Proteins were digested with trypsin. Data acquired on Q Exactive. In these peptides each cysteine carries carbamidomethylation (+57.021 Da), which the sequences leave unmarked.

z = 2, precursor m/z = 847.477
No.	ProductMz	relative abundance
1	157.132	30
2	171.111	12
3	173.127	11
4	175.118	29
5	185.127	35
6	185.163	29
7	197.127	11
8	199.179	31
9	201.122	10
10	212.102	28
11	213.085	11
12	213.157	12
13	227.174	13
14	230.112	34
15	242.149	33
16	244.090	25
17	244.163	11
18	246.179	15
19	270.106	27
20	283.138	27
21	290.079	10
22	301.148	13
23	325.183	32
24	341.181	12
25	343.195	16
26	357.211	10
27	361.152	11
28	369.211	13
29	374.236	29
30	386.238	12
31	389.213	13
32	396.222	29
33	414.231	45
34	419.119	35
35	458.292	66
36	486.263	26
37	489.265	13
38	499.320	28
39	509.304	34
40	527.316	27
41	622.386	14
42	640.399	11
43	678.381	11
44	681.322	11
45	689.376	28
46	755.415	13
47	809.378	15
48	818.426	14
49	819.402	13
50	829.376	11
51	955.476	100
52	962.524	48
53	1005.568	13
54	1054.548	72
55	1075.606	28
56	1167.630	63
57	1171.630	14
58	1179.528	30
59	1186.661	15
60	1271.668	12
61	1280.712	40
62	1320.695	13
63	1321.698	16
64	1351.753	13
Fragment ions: 157.13: a2+ | 173.13: int(TV-CO) | 185.13: b2+ | 185.16: int(LV-CO) | 199.18: int(LL-CO) | 201.12: int(TV) | 212.10: int(AGT-H2O) | 213.16: int(LV) | 227.17: int(LL) | 230.11: int(AGT) | 242.15: b3+ | 244.09: int(DQ) | 246.18: y2+ | 301.15: int(AGTA) | 325.18: b4-H2O+ | 343.20: b4+ | 357.21: y3-NH3+ | 374.24: y3+ | 386.24: a5+ | 396.22: b5-H2O+ | 414.23: b5+ | 489.27: y4+ | 499.32: a6+ | 509.30: b6-H2O+ | 527.32: b6+ | 622.39: b7-H2O+ | 640.40: b7+ | 689.38: y6+ | 755.42: y14++ | 818.43: y7+ | 955.48: y8+ | 1005.57: b10+ | 1054.55: y9+ | 1167.63: y10+ | 1280.71: y11+ | 1320.70: b13+ | 1321.70: b13+ M+1 | 1351.75: y12+
What it could be: {"LAGTALLVHETVDQVK": "almost certain"}
Mods: none; Chemical formula: C75H128N20O24; Calculated mass: 1692.9410 Da; Residues the ladder does not order: L1-A2, T11-V12, V15-K16